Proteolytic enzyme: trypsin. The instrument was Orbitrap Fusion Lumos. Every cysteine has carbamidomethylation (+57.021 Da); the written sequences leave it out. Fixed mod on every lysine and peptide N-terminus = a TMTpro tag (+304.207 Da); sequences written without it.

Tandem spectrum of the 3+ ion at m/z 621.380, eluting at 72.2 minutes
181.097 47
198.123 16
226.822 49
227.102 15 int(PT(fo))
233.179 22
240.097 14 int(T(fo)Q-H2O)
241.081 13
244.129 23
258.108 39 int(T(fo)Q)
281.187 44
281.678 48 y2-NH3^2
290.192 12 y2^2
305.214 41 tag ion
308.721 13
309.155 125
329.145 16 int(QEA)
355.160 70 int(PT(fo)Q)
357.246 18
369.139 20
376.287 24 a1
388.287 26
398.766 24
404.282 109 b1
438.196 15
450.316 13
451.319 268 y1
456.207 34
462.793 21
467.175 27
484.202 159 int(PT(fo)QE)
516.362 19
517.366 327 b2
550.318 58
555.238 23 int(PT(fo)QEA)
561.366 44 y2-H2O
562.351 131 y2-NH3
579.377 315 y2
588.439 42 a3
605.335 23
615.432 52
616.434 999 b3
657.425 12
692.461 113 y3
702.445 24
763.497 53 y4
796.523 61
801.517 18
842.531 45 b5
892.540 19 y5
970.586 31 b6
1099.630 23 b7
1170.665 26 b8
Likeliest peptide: VLVPT(fo)QEAIQK (90%)
PTMs: formylation on T5
Monoisotopic mass: 1861.1170 Da
Intensity explained: 79%
Bond coverage: 9 of 10
Observed mass: 1861.118 Da